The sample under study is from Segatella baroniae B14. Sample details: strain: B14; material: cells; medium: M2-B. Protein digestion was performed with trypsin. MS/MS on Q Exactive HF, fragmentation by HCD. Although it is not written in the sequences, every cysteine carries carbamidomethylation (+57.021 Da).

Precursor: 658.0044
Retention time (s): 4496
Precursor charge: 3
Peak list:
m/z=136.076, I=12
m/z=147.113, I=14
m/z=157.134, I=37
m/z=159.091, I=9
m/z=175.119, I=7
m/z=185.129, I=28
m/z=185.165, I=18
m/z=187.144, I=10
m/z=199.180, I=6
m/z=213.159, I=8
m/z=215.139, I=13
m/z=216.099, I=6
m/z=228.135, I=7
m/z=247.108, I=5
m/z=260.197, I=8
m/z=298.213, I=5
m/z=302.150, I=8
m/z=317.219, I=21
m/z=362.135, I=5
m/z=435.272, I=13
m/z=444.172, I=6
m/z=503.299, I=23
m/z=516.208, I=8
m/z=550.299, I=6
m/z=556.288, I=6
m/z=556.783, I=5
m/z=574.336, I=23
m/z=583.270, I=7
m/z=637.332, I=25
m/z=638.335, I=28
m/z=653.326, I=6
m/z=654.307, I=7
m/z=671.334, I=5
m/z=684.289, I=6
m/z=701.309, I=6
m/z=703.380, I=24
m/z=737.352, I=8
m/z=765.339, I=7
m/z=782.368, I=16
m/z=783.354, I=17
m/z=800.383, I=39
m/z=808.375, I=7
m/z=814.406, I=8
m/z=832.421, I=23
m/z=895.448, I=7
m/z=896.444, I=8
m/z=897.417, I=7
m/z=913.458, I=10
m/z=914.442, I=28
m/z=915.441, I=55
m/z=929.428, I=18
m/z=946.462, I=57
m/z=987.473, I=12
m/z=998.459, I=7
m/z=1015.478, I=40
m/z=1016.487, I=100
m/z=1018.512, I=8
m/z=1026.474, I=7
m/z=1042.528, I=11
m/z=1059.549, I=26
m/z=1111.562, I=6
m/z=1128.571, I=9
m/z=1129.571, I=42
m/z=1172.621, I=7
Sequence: VLTDNGAEILNEEAWGLK (secure)
Mods: none
Formula: C87H138N22O30
Theoretical neutral mass: 1970.9949 Da
Mass error: -1.8 ppm
Share of listed intensity explained: 45%
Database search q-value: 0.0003
Protein: Small ribosomal subunit protein bS6 (rpsF, D8DYP1)
Residues: 29-46
Species: Segatella baroniae
Neutral mass: 1970.991 Da
Order taken from the database: V1-L2, T3-A7
Peak assignments:
147.11  y1
159.09  immonium W
185.17  a2
187.14  LT-CO internal
213.16  b2
215.14  LT internal
228.14  LN internal
260.20  y2
317.22  y3
444.17  NEEA internal
503.30  y4
516.21  EEAW internal
574.34  y5
583.27  b6-NH3
653.33  b7-H2O
654.31  b7-NH3
671.33  b7
703.38  y6
782.37  b8-H2O
783.35  b8-NH3
800.38  b8
814.41  y7-H2O
832.42  y7
895.45  b9-H2O
896.44  b9-NH3
913.46  b9
929.43  y8-NH3
946.46  y8
1042.53  y9-NH3
1059.55  y9
1172.62  y10
Looks chimeric with: ALLTNYSDIFR (2+, m/z 656.85): y1 175.12, b2 185.13, b3 298.21, y3 435.27, y4 550.30, y5 637.33, y7 914.44, y9 1128.57